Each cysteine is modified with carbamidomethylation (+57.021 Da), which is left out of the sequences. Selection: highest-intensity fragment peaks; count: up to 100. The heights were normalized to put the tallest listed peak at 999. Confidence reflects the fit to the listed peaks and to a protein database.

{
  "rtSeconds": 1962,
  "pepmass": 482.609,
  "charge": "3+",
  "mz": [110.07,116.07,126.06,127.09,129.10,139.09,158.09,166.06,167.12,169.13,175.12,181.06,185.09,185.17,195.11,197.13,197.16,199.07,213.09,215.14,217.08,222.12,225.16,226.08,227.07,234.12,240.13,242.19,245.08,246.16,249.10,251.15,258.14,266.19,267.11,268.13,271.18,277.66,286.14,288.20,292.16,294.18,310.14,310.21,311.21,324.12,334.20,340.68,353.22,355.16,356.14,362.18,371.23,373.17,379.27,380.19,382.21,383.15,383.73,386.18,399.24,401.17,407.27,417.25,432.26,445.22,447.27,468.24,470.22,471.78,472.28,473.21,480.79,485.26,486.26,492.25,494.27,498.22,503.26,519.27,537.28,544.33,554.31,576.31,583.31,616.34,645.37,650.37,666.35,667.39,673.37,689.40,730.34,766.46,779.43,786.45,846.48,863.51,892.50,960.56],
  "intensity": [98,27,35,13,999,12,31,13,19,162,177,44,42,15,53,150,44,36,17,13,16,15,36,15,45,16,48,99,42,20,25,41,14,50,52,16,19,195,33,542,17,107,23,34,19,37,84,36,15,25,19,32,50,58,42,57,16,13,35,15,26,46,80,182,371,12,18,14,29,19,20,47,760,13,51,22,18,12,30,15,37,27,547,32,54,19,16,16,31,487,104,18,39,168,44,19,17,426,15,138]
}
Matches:
  LKQ[+0.9840]DPPVIHELR (very strong)
Elemental formula: C65H108N18O19
Backbone bonds with an ion: 10 of 11
Precursor neutral mass: 1444.805 Da
Order taken from the database: L1-K2
Identified fragments: 480.79 (y8++); 554.31 (y4); 288.20 (y2); 667.39 (y5); 863.51 (y7); 432.26 (y7++); 277.66 (y4++); 417.25 (y3); 175.12 (y1); 766.46 (y6); 169.13 (int. PV-CO); 197.13 (int. PV); 960.56 (y8); 294.18 (int. PPV); 673.37 (int. PPVIHE); 242.19 (b2); 110.07 (imm H); 334.20 (y5++); 407.27 (int. PPVI); 373.17 (int. KQ[+0.9840]D); 380.19 (int. IHE); 583.31 (b5); 195.11 (int. PP); 267.11 (int. HE); 486.26 (b4); 371.23 (b3); 779.43 (b7); 245.08 (int. Q[+0.9840]D); 185.09 (int. DP-CO); 251.15 (int. IH); 537.28 (y4-NH3); 340.68 (b6++); 225.16 (b2-NH3); 383.73 (y6++); 310.21 (int. PVI); 362.18 (int. IHE-H2O); 576.31 (int. PVIHE); 158.09 (y1-NH3); 470.22 (int. KQ[+0.9840]DP); 399.24 (y3-H2O); 249.10 (int. HE-H2O); 310.14 (int. DPP); 472.28 (y8-H2O++ isotope); 471.78 (y8-H2O++); 271.18 (y2-NH3); 167.12 (int. PP-CO); 689.40 (int. PVIHEL); 447.27 (int. PVIH); 846.48 (y7-NH3); 213.09 (int. DP); 292.16 (b5++); 650.37 (y5-NH3); 217.08 (int. Q[+0.9840]D-CO); 353.22 (b3-H2O); 468.24 (b4-H2O); 258.14 (int. KQ[+0.9840])

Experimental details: Sample from Homo sapiens. Protein cleavage by trypsin. Fragmentation was carried out by HCD.